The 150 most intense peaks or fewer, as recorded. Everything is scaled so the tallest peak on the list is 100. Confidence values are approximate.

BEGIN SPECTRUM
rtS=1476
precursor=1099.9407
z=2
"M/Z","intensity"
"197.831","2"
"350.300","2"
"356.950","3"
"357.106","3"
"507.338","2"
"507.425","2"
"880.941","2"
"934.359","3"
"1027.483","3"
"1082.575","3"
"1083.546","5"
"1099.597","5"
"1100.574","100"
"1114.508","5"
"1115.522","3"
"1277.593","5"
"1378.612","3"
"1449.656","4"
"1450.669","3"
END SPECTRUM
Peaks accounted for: 357.106 [b4-H2O+] | 1027.483 [y9+] | 1114.508 [y10+] | 1277.593 [y11+] | 1378.612 [y12+] | 1449.656 [y13+] | 1450.669 [y13+ 13C]
Ranked matches:
  GDSDMDEATYSSSQDHQTPK [probable]
Modified residues: none
Theoretical neutral mass: 2197.8706 Da
Error: -1.7 ppm
Explained intensity: 16%
Bond coverage: 5 of 19
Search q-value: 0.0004
Protein match: Tyrosine-protein phosphatase non-receptor type 13 (PTPN13, Q12923)
Precursor neutral mass: 2197.867 Da
Residues the ladder does not order: G1-E7, S12-K20

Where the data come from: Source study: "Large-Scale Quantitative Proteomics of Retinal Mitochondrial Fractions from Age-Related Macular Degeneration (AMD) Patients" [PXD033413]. The sample analysed here came from Homo sapiens. Experimental condition: material: retinal pigment epithelium, organelle-enriched fraction; clinical group: early AMD (Minnesota Grading System stage 2). Peptides were generated by digestion with trypsin. Acquired on Orbitrap Fusion Lumos.